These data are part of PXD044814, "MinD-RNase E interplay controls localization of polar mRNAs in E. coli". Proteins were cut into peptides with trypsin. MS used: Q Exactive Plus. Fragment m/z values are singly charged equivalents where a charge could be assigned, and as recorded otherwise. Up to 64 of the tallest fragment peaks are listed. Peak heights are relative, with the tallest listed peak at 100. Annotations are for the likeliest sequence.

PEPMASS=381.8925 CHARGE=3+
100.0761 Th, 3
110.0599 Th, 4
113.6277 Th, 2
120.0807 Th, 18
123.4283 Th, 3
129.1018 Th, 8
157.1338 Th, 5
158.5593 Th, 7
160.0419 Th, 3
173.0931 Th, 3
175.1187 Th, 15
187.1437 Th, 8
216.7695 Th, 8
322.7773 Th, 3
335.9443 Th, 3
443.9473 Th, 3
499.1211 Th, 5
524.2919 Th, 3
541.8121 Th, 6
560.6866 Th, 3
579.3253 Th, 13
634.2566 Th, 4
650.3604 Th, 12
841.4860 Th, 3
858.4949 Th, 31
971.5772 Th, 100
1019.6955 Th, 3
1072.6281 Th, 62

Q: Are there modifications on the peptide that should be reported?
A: No modifications to list.

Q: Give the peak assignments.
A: 175.1187 y1 +R; 858.4949 y6; 971.5772 y7 +L; 1072.6281 y8 +T; 173.0931 b2 +AT

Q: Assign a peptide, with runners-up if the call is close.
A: ATLVREWLR [85%]

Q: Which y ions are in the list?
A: y1, y6, y7 and y8.